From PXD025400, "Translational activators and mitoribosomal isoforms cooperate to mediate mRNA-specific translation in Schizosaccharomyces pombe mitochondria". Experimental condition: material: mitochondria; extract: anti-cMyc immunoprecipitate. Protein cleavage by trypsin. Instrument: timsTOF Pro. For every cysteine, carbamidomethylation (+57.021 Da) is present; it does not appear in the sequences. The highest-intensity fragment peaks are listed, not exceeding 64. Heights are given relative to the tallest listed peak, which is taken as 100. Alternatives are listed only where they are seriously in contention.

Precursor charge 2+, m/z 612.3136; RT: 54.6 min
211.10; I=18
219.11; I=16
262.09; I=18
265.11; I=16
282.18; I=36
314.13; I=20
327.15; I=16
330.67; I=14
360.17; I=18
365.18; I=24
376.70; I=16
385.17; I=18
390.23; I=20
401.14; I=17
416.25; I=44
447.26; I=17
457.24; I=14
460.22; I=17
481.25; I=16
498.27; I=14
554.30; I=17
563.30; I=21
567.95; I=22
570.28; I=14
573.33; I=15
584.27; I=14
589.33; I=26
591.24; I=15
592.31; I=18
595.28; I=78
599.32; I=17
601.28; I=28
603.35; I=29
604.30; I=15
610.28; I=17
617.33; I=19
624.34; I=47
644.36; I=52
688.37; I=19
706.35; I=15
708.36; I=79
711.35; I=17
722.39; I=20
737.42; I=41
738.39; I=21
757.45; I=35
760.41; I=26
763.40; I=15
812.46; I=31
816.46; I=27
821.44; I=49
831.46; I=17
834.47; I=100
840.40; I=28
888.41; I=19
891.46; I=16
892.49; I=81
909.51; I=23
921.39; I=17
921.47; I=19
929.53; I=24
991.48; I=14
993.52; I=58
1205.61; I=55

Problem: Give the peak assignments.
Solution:
595.28: y5
708.36: y6
821.44: y7
892.49: y8
993.52: y9
416.25: y4-CH4SO
644.36: y6-CH4SO
929.53: y9-CH4SO
314.13: b3-H2O
385.17: b4-H2O

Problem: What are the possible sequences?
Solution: TETALLDM[Oxidation]SVK, 99%

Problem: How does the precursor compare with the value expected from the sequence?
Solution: +0.9 ppm, based on a calculated m/z of 612.3130.

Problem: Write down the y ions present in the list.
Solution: y5, y6, y7, y8 and y9.

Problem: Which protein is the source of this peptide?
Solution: Calcium-transporting ATPase 2 (pmc1, Q9HDW7), residues 637 to 647.

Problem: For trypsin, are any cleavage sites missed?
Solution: None were missed.